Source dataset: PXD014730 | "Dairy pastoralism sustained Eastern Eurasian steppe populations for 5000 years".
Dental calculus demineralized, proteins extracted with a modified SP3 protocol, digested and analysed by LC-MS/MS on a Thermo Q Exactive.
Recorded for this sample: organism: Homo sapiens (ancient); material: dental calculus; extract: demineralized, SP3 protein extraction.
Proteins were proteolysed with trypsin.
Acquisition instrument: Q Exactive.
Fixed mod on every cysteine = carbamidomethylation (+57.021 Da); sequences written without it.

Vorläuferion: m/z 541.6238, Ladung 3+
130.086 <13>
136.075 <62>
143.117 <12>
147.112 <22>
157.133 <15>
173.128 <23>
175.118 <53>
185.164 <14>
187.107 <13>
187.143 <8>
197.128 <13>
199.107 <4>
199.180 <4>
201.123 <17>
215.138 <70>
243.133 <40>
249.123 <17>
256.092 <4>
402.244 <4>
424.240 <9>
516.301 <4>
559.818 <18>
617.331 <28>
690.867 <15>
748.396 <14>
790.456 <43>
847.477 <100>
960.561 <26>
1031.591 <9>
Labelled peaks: 847.477: y8, 136.075: Imm-Y, 175.118: y1, 790.456: y7, 960.561: y9, 559.818: y11++, 424.240: y8++, 1031.591: y10, 402.244: y4, 516.301: y10++
First choice: VQYNSAIGPYKGGLR
How sure: strong, 90%
Error: -5.0 ppm | Explained intensity: 49% | Bonds covered: 7 of 14 | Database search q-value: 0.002 | Measured neutral mass: 1621.850 Da | Residues the ladder does not order: V1-N4, P9-K11, G12-L14